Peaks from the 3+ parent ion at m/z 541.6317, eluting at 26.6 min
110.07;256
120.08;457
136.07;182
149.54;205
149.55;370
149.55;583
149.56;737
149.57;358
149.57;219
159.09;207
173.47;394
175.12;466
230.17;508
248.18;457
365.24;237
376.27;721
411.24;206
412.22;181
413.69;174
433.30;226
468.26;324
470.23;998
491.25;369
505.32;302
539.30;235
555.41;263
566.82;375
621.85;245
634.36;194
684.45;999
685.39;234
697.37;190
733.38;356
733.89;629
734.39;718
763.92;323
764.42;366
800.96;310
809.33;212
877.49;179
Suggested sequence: (+229.16)-VLLEIPTDTSQR and a sodium ion in place of a proton (+21.982 Da), position not fixed by the fragments
P(correct): 40%
Measured neutral mass: 1621.873 Da
Explained peaks: 175.12: y1; 491.25: y4; 413.69: y7²⁺; 470.23: y8²⁺; 555.41: b3; 684.45: b4; 809.33: y7-NH3; 230.17: intact tag

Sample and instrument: The sample under study is from Thermochaetoides thermophila. Sample details: strain: CGMCC 3.17990; material: mycelium; medium: CCM medium; time: 3 days growth; temperature: 30, 50 and 55 °C mixed in one TMT set; fraction: 4. Protease used: trypsin. MS2 spectra: HCD, acquired on Q Exactive Plus.